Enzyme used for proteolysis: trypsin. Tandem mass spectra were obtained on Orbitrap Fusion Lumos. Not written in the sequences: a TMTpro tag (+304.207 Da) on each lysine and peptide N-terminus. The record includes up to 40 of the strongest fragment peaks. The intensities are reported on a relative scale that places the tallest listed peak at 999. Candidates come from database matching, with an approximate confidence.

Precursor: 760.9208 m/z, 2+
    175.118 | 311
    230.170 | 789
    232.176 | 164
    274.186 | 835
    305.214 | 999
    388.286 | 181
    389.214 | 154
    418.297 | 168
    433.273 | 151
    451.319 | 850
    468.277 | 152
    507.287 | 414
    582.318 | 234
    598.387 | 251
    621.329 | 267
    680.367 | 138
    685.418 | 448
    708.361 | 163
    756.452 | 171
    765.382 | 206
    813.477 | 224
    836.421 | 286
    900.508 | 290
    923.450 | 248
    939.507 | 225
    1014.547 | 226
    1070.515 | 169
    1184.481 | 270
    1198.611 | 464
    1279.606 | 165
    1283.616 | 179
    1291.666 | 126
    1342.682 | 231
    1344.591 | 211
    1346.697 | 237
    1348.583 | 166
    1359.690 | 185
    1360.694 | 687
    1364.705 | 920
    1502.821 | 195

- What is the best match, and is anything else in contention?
  W(ox)NSGASFK (prob. 90%)

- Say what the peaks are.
  305.21 (whole tag) | 451.32 (y1) | 685.42 (y3) | 507.29 (b1) | 900.51 (y6) | 836.42 (b5) | 621.33 (b2) | 598.39 (y2) | 923.45 (b6) | 1014.55 (y7) | 813.48 (y5) | 765.38 (b4) | 756.45 (y4) | 1070.52 (b7) | 708.36 (b3) | 680.37 (a3)

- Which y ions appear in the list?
  y1, y2, y3, y4, y5, y6 and y7.

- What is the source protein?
  Ig alpha chain C region (P01878), residues 187 to 194; the same sequence is also encoded elsewhere (other genes: 5).

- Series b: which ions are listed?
  b1, b2, b3, b4, b5, b6 and b7.

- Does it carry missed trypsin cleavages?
  The peptide contains none.